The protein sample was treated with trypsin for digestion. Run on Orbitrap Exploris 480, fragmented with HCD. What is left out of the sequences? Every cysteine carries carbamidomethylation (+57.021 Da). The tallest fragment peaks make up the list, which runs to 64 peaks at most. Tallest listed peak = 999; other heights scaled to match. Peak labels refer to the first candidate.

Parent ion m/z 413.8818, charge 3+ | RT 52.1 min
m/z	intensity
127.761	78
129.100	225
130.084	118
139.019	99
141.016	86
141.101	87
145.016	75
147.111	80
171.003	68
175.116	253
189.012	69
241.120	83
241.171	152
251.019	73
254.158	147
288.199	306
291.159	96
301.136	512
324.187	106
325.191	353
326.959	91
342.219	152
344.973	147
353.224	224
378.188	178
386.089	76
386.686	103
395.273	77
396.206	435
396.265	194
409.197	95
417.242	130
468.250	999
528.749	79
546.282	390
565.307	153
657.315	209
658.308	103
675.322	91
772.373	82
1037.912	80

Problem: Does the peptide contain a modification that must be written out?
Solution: No reportable modification.

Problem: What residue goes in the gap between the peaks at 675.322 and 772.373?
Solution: The observed gap, 97.051, agrees with the residue mass of proline (P), 97.053.

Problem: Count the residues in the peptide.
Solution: The peptide has 10 residues.

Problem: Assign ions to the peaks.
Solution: 175.12 [y1], 288.20 [y2], 417.24 [y3], 546.28 [y4], 675.32 [y5], 772.37 [y6], 386.69 [y6++], 254.16 [b2], 353.22 [b3], 468.25 [b4], 565.31 [b5], 657.32 [y5-H2O]

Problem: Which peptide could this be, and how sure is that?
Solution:
  RPVDPEEELR [99%]

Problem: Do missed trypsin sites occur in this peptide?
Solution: Count: 0.